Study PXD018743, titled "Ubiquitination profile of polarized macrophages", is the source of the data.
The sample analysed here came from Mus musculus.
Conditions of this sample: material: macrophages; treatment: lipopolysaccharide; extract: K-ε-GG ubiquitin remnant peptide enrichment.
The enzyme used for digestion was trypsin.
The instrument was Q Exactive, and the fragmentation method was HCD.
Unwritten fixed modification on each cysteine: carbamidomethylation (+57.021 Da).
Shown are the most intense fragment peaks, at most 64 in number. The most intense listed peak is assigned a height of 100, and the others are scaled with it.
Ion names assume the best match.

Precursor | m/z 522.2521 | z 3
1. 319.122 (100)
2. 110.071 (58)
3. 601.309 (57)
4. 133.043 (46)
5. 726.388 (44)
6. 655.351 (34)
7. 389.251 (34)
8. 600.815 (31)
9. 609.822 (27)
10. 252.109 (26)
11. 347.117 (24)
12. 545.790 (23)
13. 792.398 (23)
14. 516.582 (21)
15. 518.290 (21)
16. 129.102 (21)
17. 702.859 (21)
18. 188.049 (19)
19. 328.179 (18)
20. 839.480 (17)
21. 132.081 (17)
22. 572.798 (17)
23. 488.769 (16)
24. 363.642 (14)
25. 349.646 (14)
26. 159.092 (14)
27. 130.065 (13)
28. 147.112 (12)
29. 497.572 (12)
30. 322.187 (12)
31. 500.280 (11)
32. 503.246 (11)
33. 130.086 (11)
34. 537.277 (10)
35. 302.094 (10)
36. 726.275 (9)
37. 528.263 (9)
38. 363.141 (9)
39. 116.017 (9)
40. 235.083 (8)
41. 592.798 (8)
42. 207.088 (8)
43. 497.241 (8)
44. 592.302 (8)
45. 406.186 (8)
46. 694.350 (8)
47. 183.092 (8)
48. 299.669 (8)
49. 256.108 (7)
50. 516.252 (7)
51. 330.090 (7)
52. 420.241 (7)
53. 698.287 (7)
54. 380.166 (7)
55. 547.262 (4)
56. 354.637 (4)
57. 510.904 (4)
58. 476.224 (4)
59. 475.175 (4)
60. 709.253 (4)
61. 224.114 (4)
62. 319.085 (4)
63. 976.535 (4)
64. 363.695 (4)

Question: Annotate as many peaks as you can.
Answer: immonium H (110.071), y1-H2O (129.102), y1-NH3 (130.086), a1 (133.043), y1 (147.112), immonium W (159.092), NH-CO internal (224.114), NH internal (252.109), a2 (319.122), HLA internal (322.187), y4^2+ (328.179), b2 (347.117), b5-H2O^2+ (354.637), b5^2+ (363.642), y5^2+ (363.695), QNH internal (380.166), y2 (389.251), y6^2+ (420.241), b3 (475.175), y7^2+ (488.769), y3-H2O (500.280), prec-H2O^3+ (516.252), prec-NH3^3+ (516.582), y3 (518.290), y8-NH3^2+ (537.277), y8^2+ (545.790), y9-H2O^2+ (600.815), y9-NH3^2+ (601.309), y9^2+ (609.822), y4 (655.351), y10-NH3^2+ (694.350), y10^2+ (702.859), b5-NH3 (709.253), b5 (726.275), y5 (726.388), y6 (839.480), y7 (976.535)

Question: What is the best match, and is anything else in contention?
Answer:
1. CWQNHLAHEK[GG]K - confident

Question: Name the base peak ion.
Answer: m/z 319.122 = a2; the first 2 residues (CW), charge 1+, minus CO.

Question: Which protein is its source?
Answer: WD repeat and FYVE domain-containing protein 3 (Wdfy3, Q6VNB8), residues 2246 to 2256.

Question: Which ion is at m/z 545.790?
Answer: The m/z 545.790 peak is y8^2+, meaning the last 8 residues (NHLAHEKK), charge 2+.

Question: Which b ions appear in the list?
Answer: b2, b3 and b5.